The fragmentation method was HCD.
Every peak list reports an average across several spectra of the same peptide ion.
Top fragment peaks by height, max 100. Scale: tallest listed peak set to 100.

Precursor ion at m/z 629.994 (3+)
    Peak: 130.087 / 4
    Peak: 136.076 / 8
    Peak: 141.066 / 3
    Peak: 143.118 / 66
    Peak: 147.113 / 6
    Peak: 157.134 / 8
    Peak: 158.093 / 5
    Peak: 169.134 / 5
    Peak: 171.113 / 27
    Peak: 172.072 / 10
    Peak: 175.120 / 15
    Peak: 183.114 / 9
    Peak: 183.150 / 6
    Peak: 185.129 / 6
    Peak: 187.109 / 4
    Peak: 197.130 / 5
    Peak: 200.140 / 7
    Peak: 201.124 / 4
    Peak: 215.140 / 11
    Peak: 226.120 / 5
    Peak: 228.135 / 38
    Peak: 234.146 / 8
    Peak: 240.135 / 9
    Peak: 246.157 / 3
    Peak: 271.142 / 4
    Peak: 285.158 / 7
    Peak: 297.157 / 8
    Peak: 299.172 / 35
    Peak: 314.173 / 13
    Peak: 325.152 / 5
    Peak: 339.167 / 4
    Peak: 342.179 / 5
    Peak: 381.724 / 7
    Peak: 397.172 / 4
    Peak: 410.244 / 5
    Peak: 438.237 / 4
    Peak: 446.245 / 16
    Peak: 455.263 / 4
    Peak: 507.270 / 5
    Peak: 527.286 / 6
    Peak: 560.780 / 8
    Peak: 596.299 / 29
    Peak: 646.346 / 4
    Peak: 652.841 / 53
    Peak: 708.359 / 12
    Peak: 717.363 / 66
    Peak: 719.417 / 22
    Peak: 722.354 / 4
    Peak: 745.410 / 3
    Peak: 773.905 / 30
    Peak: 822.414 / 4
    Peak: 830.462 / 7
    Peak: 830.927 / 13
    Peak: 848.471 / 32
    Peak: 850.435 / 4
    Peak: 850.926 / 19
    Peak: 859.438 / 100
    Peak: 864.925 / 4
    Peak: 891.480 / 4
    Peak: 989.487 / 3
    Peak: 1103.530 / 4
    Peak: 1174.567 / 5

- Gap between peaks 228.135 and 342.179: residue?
  The gap equals 114.044 and corresponds to asparagine (N), which has a residue mass of 114.043.

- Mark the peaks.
  175.120 y(1)+
246.157 y(2)+
507.270 y(4)+
381.724 y(6)++
891.480 y(7)+
446.245 y(7)++
560.780 y(9)++
596.299 y(10)++
652.841 y(11)++
717.363 y(12)++
773.905 y(13)++
830.927 y(14)++
859.438 y(15)++
171.113 b(2)+
228.135 b(3)+
342.179 b(4)+
455.263 b(5)+
158.093 y(1)-NH3+
646.346 y(5)-NH3+
745.410 y(6)-NH3+
989.487 y(8)-NH3+
1103.530 y(9)-NH3+
1174.567 y(10)-NH3+
708.359 y(12)-H2O++
822.414 y(14)-NH3++
850.435 y(15)-H2O++
850.926 y(15)-NH3++
325.152 b(4)-NH3+
438.237 b(5)-NH3+
143.118 a(2)+
200.140 a(3)+
157.134 internal LA-CO
172.072 internal GN
185.129 internal LA
271.142 internal VGN
285.158 internal GNL
299.172 internal LAN
314.173 internal ELA

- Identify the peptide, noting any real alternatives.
  AVGNLELANDEVRFNAR (very high)

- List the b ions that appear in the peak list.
  b2, b3, b4 and b5.